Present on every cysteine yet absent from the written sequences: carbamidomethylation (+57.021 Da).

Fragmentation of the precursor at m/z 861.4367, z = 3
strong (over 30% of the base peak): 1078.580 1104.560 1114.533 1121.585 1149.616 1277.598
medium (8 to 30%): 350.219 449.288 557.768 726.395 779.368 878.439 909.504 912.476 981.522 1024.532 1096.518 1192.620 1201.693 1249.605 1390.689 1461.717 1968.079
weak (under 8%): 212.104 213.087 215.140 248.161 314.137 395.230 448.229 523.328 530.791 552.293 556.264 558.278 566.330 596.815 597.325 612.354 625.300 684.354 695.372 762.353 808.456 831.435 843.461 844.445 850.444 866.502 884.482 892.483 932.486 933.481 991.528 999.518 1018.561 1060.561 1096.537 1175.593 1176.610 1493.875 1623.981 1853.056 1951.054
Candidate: VLHVYNWSDYIAPDTLEK(+43.01)FTK
Probability correct: 90%
Alternatives: -
Modifications: carbamylation on K18
Monoisotopic mass: 2581.2853 Da
Precursor mass error: +1.2 ppm
Bond coverage: 16 of 20
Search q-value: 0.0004
Source protein: Putrescine-binding periplasmic protein SpuD (spuD, Q9I6J1)
Order taken from the database: V1-H3, S8-D9, T20-K21
Assignments: 248.161 (y2 +TK) | 395.230 (y3 +F) | 566.330 (y4 +K(+43.01)) | 695.372 (y5 +E) | 808.456 (y6 +L) | 909.504 (y7 +T) | 1024.532 (y8 +D) | 1121.585 (y9 +P) | 1192.620 (y10 +A) | 596.815 (y10++) | 350.219 (b3 +VLH) | 449.288 (b4 +V) | 612.354 (b5 +Y) | 726.395 (b6 +N) | 912.476 (b7 +W) | 1114.533 (b9 +SD) | 557.768 (b9++) | 1277.598 (b10 +Y) | 1390.689 (b11 +I) | 1461.717 (b12 +A) | 892.483 (y7-NH3) | 1104.560 (y9-NH3) | 552.293 (y9-H2O++) | 1175.593 (y10-NH3) | 448.229 (b7-NH3++) | 1096.518 (b9-H2O) | 884.482 (a7) | 1249.605 (a10) | 213.087 (int PD) | 215.140 (int TL) | 314.137 (int PDT) | 556.264 (int PDTLE)

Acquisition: Sampled organism(s): Pseudomonas aeruginosa BWHPSA046. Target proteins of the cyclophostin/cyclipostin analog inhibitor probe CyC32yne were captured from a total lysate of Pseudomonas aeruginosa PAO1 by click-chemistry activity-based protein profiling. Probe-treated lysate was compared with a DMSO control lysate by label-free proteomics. Sample details: strain: PAO1; material: total cell lysate; extract: streptavidin enrichment of desthiobiotin-clicked proteins. Proteins were proteolysed with trypsin. Analysis was carried out on Q Exactive Plus. The software merged each recognised isotope cluster into one peak at charge 1.